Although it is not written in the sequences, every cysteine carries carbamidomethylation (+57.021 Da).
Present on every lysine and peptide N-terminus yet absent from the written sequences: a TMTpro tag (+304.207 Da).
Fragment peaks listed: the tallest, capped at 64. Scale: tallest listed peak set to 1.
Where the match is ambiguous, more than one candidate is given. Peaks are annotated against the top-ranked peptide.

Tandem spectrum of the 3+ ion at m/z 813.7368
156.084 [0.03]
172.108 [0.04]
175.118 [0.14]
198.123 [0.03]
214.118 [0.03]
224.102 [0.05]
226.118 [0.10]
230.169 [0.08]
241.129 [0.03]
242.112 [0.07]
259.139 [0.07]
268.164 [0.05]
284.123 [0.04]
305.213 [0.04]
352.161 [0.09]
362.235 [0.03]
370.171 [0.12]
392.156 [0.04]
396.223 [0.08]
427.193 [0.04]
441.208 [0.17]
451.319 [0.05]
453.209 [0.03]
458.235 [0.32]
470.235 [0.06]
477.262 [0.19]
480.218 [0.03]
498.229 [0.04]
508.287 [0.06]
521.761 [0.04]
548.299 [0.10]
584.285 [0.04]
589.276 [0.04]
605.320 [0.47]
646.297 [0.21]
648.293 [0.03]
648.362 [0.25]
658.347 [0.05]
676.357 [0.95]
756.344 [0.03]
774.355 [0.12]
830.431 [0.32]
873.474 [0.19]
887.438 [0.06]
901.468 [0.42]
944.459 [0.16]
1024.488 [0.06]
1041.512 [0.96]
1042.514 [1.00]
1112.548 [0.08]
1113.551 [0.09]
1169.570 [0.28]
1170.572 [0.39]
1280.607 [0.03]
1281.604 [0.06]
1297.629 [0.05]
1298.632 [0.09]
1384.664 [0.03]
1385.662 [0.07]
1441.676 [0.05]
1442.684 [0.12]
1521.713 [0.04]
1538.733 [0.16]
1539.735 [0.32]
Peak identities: 175.118 -> y1 +R | 458.235 -> y4 +PGE | 589.276 -> y5 +M | 646.297 -> y6 +G | 774.355 -> y7 +Q | 887.438 -> y8 +L | 944.459 -> y9 +G | 1041.512 -> y10 +P | 1112.548 -> y11 +A | 1169.570 -> y12 +G | 1297.629 -> y13 +Q | 1384.664 -> y14 +S | 1441.676 -> y15 +G | 1538.733 -> y16 +P | 362.235 -> b1 +G | 477.262 -> b2 +D | 548.299 -> b3 +A | 605.320 -> b4 +G | 676.357 -> b5 +A | 830.431 -> b7 +PG | 901.468 -> b8 +A | 441.208 -> y4-17 | 756.344 -> y7-18 | 1024.488 -> y10-17 | 1280.607 -> y13-17 | 1521.713 -> y16-17 | 658.347 -> b5-18 | 648.362 -> a5 | 873.474 -> a8 | 224.102 -> int PGS-18 | 226.118 -> int GAP | 242.112 -> int PGS | 268.164 -> int PGL | 284.123 -> int PGE | 370.171 -> int PGSQ | 396.223 -> int PGLQ | 427.193 -> int PGSQG | 498.229 -> int PGSQGA | 584.285 -> int PGLQGM | 305.213 -> cleaved tag | 1042.514 -> y10 isotope | 1113.551 -> y11 isotope | 1170.572 -> y12 isotope
Best candidate: GDAGAPGAPGSQGAPGLQGMPGER (99%)
PTMs: only the fixed ones
Monoisotopic mass: 2438.1933 Da
Precursor error: -1.9 ppm
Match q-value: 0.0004
From protein: Collagen alpha-1(I) chain (COL1A1, P02452)
Protein positions: 710-733

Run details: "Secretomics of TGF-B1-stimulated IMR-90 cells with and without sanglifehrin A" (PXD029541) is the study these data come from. organism=Homo sapiens. The protease used was trypsin.